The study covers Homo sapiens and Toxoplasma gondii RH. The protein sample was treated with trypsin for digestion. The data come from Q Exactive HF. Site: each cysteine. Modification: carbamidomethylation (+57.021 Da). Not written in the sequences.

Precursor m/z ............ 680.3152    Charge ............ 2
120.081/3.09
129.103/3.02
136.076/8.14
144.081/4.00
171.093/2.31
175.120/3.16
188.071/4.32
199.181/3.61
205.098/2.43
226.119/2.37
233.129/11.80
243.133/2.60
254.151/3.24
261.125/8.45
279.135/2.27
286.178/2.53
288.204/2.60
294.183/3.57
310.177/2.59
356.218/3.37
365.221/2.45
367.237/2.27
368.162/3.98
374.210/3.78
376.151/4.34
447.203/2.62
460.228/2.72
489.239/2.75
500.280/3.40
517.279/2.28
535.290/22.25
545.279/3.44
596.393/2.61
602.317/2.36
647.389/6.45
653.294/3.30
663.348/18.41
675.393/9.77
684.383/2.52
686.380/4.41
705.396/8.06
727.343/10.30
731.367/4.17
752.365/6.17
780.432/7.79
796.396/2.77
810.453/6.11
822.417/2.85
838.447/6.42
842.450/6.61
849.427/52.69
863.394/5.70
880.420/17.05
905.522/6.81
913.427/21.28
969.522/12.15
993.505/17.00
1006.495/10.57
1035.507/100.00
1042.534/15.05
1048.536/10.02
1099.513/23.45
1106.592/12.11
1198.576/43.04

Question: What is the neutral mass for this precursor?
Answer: The neutral mass is 1358.616 Da, from (m/z − 1.00728) × 2.

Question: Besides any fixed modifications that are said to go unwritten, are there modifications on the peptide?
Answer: Yes, report oxidation on M6.

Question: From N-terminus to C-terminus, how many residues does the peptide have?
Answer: Peptide length = 9 residues.

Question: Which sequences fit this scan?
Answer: PYWWYM[+15.9949]ELR
Estimated probability: 99%

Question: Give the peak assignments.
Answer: [(136.076, "imm Y"), (175.120, "y1"), (233.129, "a2"), (261.125, "b2"), (288.204, "y2"), (447.203, "b3"), (663.348, "y5-CH4SO"), (727.343, "y5"), (849.427, "y6-CH4SO"), (913.427, "y6"), (1035.507, "y7-CH4SO"), (1099.513, "y7"), (1198.576, "y8-CH4SO")]

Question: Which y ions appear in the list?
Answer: y1, y2, y5, y6 and y7.

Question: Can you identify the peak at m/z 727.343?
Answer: The identity of the m/z 727.343 peak is y5: the last 5 residues (YMELR), charge 1+.